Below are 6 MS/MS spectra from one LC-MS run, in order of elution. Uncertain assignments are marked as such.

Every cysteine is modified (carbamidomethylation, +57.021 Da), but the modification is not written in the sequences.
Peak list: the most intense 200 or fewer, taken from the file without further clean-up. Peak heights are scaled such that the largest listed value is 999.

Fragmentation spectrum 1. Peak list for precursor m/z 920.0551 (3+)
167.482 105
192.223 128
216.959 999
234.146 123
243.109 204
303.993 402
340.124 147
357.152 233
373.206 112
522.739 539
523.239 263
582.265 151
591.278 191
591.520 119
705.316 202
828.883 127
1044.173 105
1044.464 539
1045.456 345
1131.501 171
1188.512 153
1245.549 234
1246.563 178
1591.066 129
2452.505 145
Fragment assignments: 522.74 y9++, 1044.46 y9+, 523.24 y9++ 13C, 1245.55 y12+, 357.15 b3+, 243.11 b2+, 705.32 y6+, 591.28 y5+, 1246.56 y12+ 13C, 1131.50 y10+, 1188.51 y11+, 582.27 b5+, 340.12 b3-NH3+, 234.15 y2+
Call: QNNPQSGGNSN(deam)GNNQGGSPNQNNDQSK with an M+1 precursor
Confidence: 0.55
Lower-ranked matches: QNNPQSGGN(deam)SNGNNQGGSPNQNNDQSK with an M+1 precursor (confidence 0.10); QNNPQSGGNSNGNN(deam)QGGSPNQNNDQSK with an M+1 precursor (confidence 0.10); QNNPQSGGNSNGN(deam)NQGGSPNQNNDQSK with an M+1 precursor (confidence 0.10)

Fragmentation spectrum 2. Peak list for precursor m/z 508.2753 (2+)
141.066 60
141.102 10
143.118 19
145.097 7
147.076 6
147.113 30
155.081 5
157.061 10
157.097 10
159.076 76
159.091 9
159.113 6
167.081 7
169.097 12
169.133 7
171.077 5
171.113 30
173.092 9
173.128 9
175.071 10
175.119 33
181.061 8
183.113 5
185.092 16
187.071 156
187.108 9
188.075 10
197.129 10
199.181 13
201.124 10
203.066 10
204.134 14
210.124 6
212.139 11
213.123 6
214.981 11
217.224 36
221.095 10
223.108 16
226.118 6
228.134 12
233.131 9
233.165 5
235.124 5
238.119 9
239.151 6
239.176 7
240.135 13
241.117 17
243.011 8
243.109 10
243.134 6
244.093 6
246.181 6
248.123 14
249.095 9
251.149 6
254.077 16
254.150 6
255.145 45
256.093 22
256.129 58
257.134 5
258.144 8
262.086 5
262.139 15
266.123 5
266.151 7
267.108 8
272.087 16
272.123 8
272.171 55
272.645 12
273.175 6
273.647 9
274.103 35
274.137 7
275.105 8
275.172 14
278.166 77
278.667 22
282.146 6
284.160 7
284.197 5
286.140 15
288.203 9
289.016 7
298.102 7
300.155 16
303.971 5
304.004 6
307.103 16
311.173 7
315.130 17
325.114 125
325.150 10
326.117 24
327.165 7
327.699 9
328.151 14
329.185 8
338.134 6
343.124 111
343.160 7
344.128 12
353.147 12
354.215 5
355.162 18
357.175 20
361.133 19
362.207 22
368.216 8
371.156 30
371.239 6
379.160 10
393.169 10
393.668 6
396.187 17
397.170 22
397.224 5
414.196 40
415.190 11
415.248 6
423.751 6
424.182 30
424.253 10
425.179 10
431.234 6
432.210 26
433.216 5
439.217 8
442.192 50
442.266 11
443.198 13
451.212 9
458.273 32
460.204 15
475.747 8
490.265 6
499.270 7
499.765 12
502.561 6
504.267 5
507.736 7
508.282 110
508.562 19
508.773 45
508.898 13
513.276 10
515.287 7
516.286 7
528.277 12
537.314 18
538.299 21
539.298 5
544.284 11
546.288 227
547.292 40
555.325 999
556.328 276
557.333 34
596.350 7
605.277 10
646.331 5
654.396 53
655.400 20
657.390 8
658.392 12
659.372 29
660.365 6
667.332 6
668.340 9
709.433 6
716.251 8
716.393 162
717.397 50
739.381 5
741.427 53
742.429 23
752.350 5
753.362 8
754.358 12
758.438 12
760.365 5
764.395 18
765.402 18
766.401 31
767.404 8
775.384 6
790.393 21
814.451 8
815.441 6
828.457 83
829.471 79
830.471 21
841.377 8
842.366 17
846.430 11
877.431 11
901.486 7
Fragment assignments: 546.29 y6+, 716.39 y8+, 187.07 b2+, 829.47 y9+, 159.08 a2+, 717.40 y8+ 13C, 547.29 y6+ 13C, 147.11 y1+, 659.37 y7+, 362.21 y4+, 830.47 y9+ 13C, 357.18 b4+, 300.16 b3+, 275.17 y3+, 204.13 y2+, 528.28 y6-H2O+, 499.77 precursor-NH3++, 188.08 b2+ 13C, 187.11 y2-NH3+, 272.12 internal P(ox)AS, 258.14 y3-NH3+, 343.16 internal P(ox)ASA, 499.27 precursor-H2O++, 284.16 internal GLP(ox), 282.15 b3-H2O+, 284.20 internal IGL
Call: GEIGLP(ox)ASAGK
Confidence: 0.70
Lower-ranked matches: none

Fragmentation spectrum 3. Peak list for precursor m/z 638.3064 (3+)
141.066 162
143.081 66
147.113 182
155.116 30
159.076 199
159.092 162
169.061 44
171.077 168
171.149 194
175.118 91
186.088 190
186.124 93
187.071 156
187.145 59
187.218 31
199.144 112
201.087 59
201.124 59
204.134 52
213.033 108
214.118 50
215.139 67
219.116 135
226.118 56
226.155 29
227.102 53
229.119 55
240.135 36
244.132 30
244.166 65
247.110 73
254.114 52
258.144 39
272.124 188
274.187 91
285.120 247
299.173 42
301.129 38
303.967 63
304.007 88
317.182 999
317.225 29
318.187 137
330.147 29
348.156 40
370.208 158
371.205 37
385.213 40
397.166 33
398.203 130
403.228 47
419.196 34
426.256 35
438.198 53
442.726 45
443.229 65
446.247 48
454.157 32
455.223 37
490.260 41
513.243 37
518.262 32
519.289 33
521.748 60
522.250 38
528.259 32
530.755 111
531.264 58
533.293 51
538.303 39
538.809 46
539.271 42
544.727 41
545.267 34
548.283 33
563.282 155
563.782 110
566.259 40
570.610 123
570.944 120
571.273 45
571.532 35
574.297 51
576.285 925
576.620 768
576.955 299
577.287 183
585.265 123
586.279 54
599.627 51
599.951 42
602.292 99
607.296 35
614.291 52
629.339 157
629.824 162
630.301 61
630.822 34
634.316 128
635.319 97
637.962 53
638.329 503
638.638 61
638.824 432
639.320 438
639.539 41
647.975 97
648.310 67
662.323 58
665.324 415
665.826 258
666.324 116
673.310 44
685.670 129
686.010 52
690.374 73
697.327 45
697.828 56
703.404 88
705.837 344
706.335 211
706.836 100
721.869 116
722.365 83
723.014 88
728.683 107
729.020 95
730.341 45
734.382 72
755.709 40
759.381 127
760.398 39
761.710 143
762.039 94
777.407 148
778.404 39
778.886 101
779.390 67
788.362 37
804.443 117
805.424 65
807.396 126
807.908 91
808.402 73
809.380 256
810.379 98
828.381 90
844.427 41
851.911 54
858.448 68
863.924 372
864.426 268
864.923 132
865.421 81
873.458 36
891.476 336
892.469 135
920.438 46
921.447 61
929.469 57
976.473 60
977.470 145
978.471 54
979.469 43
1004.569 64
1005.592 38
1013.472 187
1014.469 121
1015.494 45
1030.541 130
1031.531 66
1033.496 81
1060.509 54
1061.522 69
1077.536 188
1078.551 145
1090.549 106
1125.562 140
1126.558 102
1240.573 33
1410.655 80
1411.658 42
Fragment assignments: 317.18 y3+, 576.29 y18+++, 576.62 y18+++ 13C, 665.32 y14++, 863.92 y18++, 576.96 y18+++ 13C2, 864.43 y18++ 13C, 665.83 y14++ 13C, 285.12 internal P(ox)GN, 159.08 a2+, 272.12 a3+, 577.29 y18+++ 13C3, 147.11 y1+, 159.09 y3++, 370.21 internal KGPS, 187.07 b2+, 563.28 y12++, 1125.56 y12+, 318.19 y3+ 13C, 864.92 y18++ 13C2, 398.20 internal P(ox)GNI, 807.40 y17++, 666.32 y14++ 13C2, 721.87 y15++, 563.78 y12++ 13C, 1126.56 y12+ 13C, 778.89 y16++, 602.29 internal P(ox)GNIGF, 186.12 y2-H2O+, 722.37 y15++ 13C, 865.42 y18++ 13C3, 779.39 y16++ 13C, 204.13 y2+, 730.34 y8+, 169.06 b2-H2O+, 673.31 y7+, 299.17 y3-H2O+, 566.26 b6-H2O+, 455.22 internal P(ox)GNIG, 788.36 b8+, 454.16 b5-NH3+
Call: GEP(ox)GNIGFP(ox)GPKGPSGDP(ox)GK
Confidence: 0.65
Lower-ranked matches: none

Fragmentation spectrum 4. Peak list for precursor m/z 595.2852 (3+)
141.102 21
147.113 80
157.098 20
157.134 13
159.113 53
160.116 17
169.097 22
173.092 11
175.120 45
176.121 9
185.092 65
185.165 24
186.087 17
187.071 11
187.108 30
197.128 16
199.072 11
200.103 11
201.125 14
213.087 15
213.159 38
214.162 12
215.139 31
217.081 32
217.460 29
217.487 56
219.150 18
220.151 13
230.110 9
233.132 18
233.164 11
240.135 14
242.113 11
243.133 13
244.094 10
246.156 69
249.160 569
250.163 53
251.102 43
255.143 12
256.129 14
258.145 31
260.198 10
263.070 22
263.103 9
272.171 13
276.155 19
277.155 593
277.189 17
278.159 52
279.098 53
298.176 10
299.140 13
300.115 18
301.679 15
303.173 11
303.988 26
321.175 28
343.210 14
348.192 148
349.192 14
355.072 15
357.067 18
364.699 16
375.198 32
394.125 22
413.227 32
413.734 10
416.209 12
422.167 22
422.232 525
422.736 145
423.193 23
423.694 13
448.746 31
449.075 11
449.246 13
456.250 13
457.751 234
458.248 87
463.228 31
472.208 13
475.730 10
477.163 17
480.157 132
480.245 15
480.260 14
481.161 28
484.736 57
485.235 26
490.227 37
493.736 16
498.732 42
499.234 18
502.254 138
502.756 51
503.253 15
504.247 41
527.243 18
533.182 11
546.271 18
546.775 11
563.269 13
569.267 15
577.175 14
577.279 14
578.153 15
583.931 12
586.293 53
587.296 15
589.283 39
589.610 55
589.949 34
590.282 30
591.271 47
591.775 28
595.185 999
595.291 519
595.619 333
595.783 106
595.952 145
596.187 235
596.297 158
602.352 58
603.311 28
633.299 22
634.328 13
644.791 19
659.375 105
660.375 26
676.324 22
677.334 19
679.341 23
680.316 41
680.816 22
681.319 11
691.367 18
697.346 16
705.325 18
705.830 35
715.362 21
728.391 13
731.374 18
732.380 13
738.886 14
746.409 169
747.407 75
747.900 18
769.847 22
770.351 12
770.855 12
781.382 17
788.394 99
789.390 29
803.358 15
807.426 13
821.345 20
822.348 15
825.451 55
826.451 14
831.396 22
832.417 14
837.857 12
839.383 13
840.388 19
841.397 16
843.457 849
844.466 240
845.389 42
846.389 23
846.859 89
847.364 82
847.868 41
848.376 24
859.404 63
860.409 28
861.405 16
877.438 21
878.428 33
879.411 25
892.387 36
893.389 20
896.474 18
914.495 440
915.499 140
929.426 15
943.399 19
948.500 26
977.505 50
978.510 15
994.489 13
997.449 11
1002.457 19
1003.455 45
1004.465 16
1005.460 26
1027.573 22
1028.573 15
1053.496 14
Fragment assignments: none
Call: unassigned

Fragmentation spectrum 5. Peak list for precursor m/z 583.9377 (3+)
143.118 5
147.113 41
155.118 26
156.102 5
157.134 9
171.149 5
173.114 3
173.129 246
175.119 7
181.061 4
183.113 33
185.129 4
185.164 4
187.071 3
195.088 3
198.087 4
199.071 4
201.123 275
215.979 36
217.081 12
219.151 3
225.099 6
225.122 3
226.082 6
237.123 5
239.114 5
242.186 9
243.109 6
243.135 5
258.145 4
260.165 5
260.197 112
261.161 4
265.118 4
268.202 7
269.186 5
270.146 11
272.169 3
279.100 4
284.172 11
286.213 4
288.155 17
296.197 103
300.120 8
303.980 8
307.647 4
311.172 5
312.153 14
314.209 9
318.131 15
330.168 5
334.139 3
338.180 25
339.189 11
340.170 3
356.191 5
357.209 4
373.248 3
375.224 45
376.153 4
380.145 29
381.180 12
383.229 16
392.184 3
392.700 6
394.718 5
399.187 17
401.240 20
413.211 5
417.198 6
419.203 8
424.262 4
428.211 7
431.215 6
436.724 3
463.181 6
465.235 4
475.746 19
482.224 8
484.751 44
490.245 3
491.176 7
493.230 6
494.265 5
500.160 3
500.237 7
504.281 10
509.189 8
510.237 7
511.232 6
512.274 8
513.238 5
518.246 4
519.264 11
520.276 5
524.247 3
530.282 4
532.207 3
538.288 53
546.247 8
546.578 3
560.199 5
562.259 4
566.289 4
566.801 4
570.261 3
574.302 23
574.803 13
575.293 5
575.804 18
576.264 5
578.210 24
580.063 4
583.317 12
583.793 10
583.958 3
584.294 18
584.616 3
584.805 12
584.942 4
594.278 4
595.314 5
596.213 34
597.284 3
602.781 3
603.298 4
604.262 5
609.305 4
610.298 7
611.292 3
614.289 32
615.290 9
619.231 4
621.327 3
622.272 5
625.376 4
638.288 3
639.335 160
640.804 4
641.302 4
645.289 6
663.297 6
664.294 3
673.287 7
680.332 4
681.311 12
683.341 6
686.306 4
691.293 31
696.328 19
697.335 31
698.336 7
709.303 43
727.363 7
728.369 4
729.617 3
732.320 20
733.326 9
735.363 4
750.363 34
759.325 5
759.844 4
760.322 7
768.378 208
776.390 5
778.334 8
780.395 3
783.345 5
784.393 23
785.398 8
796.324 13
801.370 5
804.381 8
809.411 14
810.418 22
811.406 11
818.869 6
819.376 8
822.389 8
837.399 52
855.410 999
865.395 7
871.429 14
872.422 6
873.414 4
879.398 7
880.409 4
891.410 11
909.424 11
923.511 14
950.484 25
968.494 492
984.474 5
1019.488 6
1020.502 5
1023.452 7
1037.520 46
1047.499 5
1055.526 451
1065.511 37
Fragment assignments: 147.11 y1+, 614.29 y5+, 784.39 y7+, 732.32 b7+, 871.43 y8+, 284.17 y2+, 615.29 y5+ 13C, 733.33 b7+ 13C, 785.40 y7+ 13C, 546.25 y15+++, 819.38 y15++ 13C, 392.70 y7++, 818.87 y15++, 513.24 y4+, 261.16 b2+, 307.65 y5++, 602.78 y11++, 546.58 y15+++ 13C
Call: IFT(-h2o)SDADFSGITNDHK
Confidence: 0.15
Lower-ranked matches: IFTSDAD(-h2o)FSGITNDHK (confidence 0.10); IFTSD(-h2o)ADFSGITNDHK (confidence 0.10); IFTS(-h2o)DADFSGITNDHK (confidence 0.10)
These differ only in where the modification sits.

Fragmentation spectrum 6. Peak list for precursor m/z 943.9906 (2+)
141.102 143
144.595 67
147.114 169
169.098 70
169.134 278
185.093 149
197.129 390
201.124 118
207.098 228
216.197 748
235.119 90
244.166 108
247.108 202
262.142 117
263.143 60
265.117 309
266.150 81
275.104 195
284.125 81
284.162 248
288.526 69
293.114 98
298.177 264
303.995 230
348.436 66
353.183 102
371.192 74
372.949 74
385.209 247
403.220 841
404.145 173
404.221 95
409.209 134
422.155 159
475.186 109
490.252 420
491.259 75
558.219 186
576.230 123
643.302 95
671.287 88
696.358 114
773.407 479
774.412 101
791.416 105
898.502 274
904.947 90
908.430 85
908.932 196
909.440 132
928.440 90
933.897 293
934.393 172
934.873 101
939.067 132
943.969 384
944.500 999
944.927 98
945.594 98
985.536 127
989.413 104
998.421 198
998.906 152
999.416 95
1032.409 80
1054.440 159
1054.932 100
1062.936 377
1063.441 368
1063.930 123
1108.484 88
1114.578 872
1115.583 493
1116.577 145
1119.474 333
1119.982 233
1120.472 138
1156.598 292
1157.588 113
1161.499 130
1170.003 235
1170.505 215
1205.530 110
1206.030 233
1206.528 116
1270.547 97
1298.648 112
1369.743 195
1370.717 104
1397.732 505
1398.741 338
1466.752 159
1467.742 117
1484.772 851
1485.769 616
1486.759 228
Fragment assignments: 1114.58 b10+, 1484.77 b14+, 403.22 y4+, 1485.77 b14+ 13C, 1397.73 b13+, 1115.58 b10+ 13C, 773.41 y8+, 490.25 y5+, 1398.74 b13+ 13C, 898.50 b8+, 298.18 internal PVT, 284.16 internal PSV, 385.21 y4-H2O+, 207.10 y2+, 1486.76 b14+ 13C2, 1369.74 a13+, 1466.75 b14-H2O+, 1116.58 b10+ 13C2, 985.54 b9+, 791.42 b15++, 774.41 y8+ 13C, 404.22 y4+ 13C, 266.15 internal PSV-H2O, 491.26 y5+ 13C, 371.19 internal PSVS
Call: RLGLESEISEPSVSPVTS
Confidence: 0.90
Lower-ranked matches: none
Modified residues: none
Theoretical neutral mass: 1885.9633 Da
Bond coverage: 7 of 17
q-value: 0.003
Termini: one end was not made by the enzyme

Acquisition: In terms of species, the sample is from Bos taurus. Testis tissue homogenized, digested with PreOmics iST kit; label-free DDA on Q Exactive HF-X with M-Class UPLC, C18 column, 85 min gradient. Conditions of this sample: material: testes parenchyma. Proteolytic enzyme: trypsin. Ion dissociation was performed by HCD.